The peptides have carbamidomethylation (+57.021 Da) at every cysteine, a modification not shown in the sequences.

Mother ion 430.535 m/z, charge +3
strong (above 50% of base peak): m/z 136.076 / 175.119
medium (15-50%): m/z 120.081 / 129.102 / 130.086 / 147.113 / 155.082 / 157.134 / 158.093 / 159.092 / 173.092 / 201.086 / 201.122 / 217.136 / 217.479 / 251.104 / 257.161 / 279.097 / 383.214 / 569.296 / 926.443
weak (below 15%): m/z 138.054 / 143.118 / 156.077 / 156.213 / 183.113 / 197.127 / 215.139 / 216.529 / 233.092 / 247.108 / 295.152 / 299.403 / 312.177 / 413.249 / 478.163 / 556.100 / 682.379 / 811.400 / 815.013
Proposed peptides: {"AEYDELWAHR": "99%"}
Elemental formula: C58H80N16O18
Matched intensity: 52%
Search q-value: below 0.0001
Source protein: Curved DNA-binding protein (cbpA, B4ET68)
Species: Proteus mirabilis
Neutral mass: 1288.583 Da
Ions assigned:
mz,ion
136.076,imm(Y)
158.093,y1-NH3
159.092,imm(W)
173.092,a2
175.119,y1
201.086,b2
251.104,int YD-CO
279.097,int YD
295.152,y2-NH3
312.177,y2
383.214,y3
569.296,y4
682.379,y5
926.443,y7

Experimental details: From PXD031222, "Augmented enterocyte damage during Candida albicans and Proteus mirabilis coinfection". The study's record names Candida albicans and Proteus mirabilis HI4320. Proteins were subjected to digestion with trypsin. MS used: Q Exactive HF.